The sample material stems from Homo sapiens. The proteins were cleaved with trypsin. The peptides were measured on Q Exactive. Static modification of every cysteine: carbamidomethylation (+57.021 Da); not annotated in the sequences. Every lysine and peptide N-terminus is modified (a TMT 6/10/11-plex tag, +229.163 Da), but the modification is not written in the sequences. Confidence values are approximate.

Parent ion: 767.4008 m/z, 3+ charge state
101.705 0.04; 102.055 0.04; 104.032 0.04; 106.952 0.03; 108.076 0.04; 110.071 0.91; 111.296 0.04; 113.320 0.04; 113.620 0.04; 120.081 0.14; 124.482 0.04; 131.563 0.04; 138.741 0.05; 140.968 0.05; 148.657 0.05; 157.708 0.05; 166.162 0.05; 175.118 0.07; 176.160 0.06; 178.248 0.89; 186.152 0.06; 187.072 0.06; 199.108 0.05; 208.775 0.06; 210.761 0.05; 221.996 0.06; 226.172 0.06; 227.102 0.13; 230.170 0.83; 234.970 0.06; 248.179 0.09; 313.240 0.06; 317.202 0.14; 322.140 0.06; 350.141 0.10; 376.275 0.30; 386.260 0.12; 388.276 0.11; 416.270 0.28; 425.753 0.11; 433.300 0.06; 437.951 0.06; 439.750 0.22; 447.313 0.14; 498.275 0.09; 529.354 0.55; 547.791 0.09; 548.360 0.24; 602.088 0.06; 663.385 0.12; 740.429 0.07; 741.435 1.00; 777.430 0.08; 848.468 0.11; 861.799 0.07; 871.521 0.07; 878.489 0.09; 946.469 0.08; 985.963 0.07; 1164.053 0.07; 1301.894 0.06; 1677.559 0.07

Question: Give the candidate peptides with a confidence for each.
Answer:
- SVLPDHFSPENANDTAK (confidence 0.99)

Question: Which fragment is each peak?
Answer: 376.275 -> y1, 447.313 -> y2, 548.360 -> y3, 663.385 -> y4, 777.430 -> y5, 848.468 -> y6, 317.202 -> b1, 416.270 -> b2, 529.354 -> b3, 741.435 -> b5, 878.489 -> b6, 439.750 -> b6++, 547.791 -> b8-H2O++, 388.276 -> a2, 199.108 -> int. PE-CO, 227.102 -> int. PE, 102.055 -> imm E, 110.071 -> imm H, 120.081 -> imm F, 230.170 -> cleaved tag

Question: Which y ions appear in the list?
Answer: y1, y2, y3, y4, y5 and y6.

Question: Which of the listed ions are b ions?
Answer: b1, b2, b3, b5 and b6.

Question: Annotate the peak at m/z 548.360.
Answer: m/z 548.360, ion y3, the last 3 residues (TAK), charge 1+.

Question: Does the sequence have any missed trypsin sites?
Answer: Zero missed sites.